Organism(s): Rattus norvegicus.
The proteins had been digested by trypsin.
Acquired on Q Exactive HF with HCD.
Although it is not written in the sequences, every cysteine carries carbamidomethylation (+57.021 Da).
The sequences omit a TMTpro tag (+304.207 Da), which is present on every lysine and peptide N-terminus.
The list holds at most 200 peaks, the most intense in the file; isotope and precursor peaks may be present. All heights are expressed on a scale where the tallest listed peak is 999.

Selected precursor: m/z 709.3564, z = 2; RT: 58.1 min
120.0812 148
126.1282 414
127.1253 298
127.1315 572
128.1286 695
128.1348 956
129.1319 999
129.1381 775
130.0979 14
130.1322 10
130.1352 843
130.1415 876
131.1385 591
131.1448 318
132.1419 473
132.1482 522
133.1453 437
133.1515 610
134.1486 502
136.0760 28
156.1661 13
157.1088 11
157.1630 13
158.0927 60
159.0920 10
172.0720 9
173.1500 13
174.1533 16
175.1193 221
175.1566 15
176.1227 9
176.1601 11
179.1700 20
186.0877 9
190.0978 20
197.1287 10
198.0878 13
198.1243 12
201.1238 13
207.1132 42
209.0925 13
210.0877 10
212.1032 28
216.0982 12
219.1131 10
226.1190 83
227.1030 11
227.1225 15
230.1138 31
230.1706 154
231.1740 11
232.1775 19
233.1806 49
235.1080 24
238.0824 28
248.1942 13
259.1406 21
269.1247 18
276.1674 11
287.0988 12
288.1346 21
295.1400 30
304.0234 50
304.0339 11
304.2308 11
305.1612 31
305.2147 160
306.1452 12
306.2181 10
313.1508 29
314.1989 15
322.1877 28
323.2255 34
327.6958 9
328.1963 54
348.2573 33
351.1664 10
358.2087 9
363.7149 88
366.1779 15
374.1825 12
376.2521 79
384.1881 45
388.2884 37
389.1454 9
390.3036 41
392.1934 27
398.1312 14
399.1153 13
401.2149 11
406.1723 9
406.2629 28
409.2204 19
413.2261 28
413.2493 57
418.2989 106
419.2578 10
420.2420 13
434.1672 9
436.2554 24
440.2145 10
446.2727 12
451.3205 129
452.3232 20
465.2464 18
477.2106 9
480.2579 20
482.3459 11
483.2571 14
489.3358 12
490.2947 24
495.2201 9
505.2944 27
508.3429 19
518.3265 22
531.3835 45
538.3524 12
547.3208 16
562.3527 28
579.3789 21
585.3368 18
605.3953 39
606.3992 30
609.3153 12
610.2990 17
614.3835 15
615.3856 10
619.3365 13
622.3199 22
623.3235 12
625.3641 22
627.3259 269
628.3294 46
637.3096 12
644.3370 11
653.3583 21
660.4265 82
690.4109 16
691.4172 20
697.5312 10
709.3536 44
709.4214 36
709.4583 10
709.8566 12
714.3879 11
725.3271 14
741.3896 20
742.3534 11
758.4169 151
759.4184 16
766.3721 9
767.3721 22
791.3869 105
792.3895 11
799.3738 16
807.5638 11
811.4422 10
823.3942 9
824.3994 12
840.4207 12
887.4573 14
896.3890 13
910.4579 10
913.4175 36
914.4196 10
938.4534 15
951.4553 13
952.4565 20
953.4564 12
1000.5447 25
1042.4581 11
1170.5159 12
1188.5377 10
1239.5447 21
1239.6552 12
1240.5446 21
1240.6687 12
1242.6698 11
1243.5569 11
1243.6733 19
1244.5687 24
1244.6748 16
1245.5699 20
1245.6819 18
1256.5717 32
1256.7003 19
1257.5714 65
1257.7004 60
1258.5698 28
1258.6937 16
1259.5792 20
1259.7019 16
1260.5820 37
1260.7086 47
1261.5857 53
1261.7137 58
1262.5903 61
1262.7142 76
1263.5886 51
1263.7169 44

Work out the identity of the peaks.
- y1 +R, 175.1193
- y2 +F, 322.1877
- y3 +S, 409.2204
- y4 +A, 480.2579
- y5 +F, 627.3259
- y6 +D, 742.3534
- y7 +G, 799.3738
- y8 +N, 913.4175
- y9 +E, 1042.4581
- b1 +A, 376.2521
- b2 +E, 505.2944
- b3 +N, 619.3365
- b5 +GD, 791.3869
- b6 +F, 938.4534
- y1-H2O, 157.1088
- y1-NH3, 158.0927
- y2-NH3, 305.1612
- y3-NH3, 392.1934
- y5-H2O, 609.3153
- y5-NH3, 610.2990
- y6-NH3, 725.3271
- y8-NH3, 896.3890
- a1, 348.2573
- a6, 910.4579
- precursor++, 709.3536
- internal NGD, 287.0988
- internal FAS-H2O, 288.1346
- internal FAS, 306.1452
- internal NGDF, 434.1672
- immonium F, 120.0812
- intact tag, 305.2147
- tag reporter, 126.1282
- tag reporter, 127.1253
- tag reporter, 127.1315
- tag reporter, 128.1286
- tag reporter, 128.1348
- tag reporter, 129.1319
- tag reporter, 129.1381
- tag reporter, 130.1322
- tag reporter, 130.1352
- tag reporter, 130.1415
- tag reporter, 131.1385
- tag reporter, 131.1448
- tag reporter, 132.1419
- tag reporter, 132.1482
- tag reporter, 133.1453
- tag reporter, 133.1515
- tag reporter, 134.1486
- y1 13C, 176.1227
- intact tag 13C, 306.2181
- y5 13C, 628.3294
- precursor++ 13C, 709.8566
- b5 13C, 792.3895
- y8 13C, 914.4196

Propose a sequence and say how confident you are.
AENGDFASFR - 99%
Likely also present: LIEPNTAVTR/2 at m/z 709.42, with y2 276.1674, y4 446.2727, b2 531.3835, y5 547.3208, b3 660.4265, y7 758.4169, y8 887.4573, y9 1000.5447